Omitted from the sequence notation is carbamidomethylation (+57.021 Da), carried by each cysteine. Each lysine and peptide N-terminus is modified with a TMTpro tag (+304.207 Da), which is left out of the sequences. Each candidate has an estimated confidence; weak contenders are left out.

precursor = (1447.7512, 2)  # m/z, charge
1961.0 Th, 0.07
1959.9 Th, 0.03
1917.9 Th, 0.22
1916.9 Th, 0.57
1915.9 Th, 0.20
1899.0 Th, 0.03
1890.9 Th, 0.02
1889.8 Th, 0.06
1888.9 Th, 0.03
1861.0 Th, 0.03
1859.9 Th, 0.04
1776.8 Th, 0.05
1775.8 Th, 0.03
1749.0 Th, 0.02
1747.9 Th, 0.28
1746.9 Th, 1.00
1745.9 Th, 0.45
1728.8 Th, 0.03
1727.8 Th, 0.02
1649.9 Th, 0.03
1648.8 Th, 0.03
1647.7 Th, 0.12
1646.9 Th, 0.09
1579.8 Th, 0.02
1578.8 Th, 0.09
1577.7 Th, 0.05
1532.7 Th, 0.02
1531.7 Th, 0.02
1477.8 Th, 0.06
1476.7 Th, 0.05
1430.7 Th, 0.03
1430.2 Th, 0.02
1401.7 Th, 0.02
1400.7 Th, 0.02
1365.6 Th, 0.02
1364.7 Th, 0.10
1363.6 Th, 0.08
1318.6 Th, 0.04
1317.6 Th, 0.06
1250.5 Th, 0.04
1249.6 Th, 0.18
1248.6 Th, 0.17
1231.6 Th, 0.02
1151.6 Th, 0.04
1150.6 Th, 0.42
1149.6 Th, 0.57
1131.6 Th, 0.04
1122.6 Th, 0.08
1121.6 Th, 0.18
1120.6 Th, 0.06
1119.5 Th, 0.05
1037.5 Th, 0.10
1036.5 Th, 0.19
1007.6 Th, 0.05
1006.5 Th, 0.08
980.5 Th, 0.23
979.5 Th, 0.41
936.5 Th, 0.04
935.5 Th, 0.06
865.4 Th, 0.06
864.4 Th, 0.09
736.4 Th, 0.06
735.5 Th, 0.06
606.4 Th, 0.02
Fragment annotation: 736.4 -> y6; 935.5 -> y8 +AQ; 1006.5 -> y9 +A; 1119.5 -> y10 +L; 1248.6 -> y11 +E; 1363.6 -> y12 +D; 1476.7 -> y13 +L; 1577.7 -> y14 +T; 1745.9 -> y16 +PA; 1915.9 -> y18 +GL; 606.4 -> b3 +SLT; 735.5 -> b4 +E; 979.5 -> b6 +ED; 1036.5 -> b7 +G; 1149.6 -> b8 +L; 1317.6 -> b10 +PA; 1531.7 -> b12 +TL; 1646.9 -> b13 +D; 1775.8 -> b14 +E; 1888.9 -> b15 +L; 1959.9 -> b16 +A; 1231.6 -> y11-NH3; 1727.8 -> y16-H2O; 1728.8 -> y16-NH3; 1899.0 -> y18-NH3; 1131.6 -> b8-H2O; 1400.7 -> b11-H2O; 1401.7 -> b11-NH3; 1121.6 -> a8; 864.4 -> y7 or b5; 936.5 -> y8+i; 980.5 -> b6+i; 1007.6 -> y9+i; 1037.5 -> b7+i; 1150.6 -> b8+i; 1318.6 -> b10+i; 1532.7 -> b12+i
Top candidate: SLTEEDGLPATLDELAAQYLDAVR
Conf.: near certain, 99%
Also possible: n/a
Modified residues: only the fixed ones
Theoretical neutral mass: 2893.4881 Da
Mass error: -0.1 ppm
Explained intensity: 55%
Cleavages seen: 13 of 23
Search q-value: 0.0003
Protein: Siderophore biosynthesis non-ribosomal peptide synthetase modules, Bacillibactin synthetase component F (KY5_0303c, A0A291Q0R2)
Order taken from the database: S1-T3, E5-D6, P9-A10, A17-Q18, Y19-R24

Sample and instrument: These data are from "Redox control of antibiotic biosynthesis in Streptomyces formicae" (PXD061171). Species of origin: Streptomyces formicae. The sample: material: whole-cell biomass; medium: SFM agar; time: 5 days growth. Enzymatic digestion was performed using trypsin. Which instrument and fragmentation? Orbitrap Eclipse and CID. Low-resolution MS/MS; allow 0.5 m/z on fragment masses.